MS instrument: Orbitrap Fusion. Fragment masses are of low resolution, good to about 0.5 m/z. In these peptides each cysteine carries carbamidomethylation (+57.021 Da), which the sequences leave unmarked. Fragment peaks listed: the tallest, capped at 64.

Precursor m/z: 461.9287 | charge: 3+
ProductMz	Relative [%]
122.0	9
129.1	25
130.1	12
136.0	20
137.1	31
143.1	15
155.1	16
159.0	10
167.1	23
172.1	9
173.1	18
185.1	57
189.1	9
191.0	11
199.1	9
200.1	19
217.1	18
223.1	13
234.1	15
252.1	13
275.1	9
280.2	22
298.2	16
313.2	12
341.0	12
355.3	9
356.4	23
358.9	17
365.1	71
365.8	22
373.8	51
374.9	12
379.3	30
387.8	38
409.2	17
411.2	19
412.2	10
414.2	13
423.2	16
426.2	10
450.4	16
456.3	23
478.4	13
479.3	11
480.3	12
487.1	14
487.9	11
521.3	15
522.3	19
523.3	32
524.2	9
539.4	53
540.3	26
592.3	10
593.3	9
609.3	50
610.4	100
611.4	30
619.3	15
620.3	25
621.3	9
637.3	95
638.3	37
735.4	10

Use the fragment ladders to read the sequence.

Since the precursor at m/z 461.9287 has charge 3+, its neutral mass is 1382.764 Da.

y-ion ladder, read starting at the C-terminus, from H2O plus a proton (19.018):
y(n) 185.1: +166.1 = an unresolved gap
y(n) 298.2: +113.1 = L/I
y(n) 411.2: +113.0 = L/I
y(n) 539.4: +128.2 = K/Q
y(n) 610.4: +71.0 = A
The whole peptide (MH+) lies 773.4 above the last y ion, matching an unresolved gap

We read the b series from the N-terminus, starting from a proton (1.007):
b(n) 280.2: +279.2 = an unresolved gap
b(n) 409.2: +129.0 = E
b(n) 523.3: +114.1 = N
b(n) 637.3: +114.0 = N

From b 637.3, y 610.4 and the neutral mass: 137.1 = H

These steps get as far as (279.2 Da)ENNHA(K/Q)LL(166.1 Da), leaving the gaps open. L stands for leucine or isoleucine, which have the same mass.

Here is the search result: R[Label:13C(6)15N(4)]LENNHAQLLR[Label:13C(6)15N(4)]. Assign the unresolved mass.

- R[Label:13C(6)15N(4)]L: calculated 279.193, observed 279.2
- R[Label:13C(6)15N(4)]: calculated 166.109, observed 166.1
Calculated mass 1382.765 Da; observed 1382.764 Da.

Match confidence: 0.99
Ions assigned:
mz,ion
167.1,y1-H2O
185.1,y1
280.2,b2
298.2,y2
387.8,b6^2
409.2,b3
411.2,y3
423.2,b7^2
521.3,y4-H2O
522.3,y4-NH3
523.3,b4
524.2,b4 M+1
539.4,y4
609.3,y10^2
610.4,y5
611.4,y5 M+1
619.3,b5-H2O
637.3,b5
638.3,b5 M+1